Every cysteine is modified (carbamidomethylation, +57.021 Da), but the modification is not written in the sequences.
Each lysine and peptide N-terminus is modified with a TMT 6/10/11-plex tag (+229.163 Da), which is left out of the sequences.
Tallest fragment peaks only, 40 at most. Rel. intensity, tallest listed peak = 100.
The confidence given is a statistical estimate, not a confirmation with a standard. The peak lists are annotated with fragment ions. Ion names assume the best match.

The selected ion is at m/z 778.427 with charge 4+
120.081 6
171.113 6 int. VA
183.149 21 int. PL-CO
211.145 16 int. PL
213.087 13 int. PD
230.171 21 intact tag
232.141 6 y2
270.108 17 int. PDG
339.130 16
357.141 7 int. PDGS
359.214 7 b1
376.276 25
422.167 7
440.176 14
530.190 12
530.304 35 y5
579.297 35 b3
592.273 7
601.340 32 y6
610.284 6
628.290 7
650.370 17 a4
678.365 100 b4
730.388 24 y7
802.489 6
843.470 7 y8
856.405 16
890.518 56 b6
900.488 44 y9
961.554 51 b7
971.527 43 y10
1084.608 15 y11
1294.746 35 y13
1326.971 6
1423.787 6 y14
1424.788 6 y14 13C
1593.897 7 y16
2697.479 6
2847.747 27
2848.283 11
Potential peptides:
- EYGVVLAPDGSTVAVEPLLAGLEAGLQGR (99%)
Chemical formula: C136[13C]4H229N34[15N]O44
Calculated monoisotopic mass: 3109.6862 Da
Cleavages seen: 16 of 28
Source protein: N-acetylmuramoyl-L-alanine amidase (PGLYRP2, Q96PD5)
Protein positions: 107-135
Protein's organism: Homo sapiens
Precursor neutral mass: 3109.679 Da
Residues whose order the peaks leave open: Y2-G3, V5-L6, P8-V13, A14-V15, P17-L18, G25-Q27, G28-R29

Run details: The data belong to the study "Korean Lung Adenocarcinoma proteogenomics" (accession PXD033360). organism=Homo sapiens. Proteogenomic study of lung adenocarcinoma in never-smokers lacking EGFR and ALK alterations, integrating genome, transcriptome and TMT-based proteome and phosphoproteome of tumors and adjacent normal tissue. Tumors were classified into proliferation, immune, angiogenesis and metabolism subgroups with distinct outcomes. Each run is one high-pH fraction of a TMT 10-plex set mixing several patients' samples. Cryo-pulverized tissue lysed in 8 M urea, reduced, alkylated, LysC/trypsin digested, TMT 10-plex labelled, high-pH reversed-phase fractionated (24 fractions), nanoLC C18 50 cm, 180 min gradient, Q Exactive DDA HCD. Conditions of this sample: material: lung tissue; clinical group: never-smoker lung adenocarcinoma without EGFR or ALK alteration; extract: tryptic peptides, high-pH reversed-phase fraction, global proteome; fraction: 17. Protease used: trypsin. Note that the data were acquired on Q Exactive with HCD fragmentation.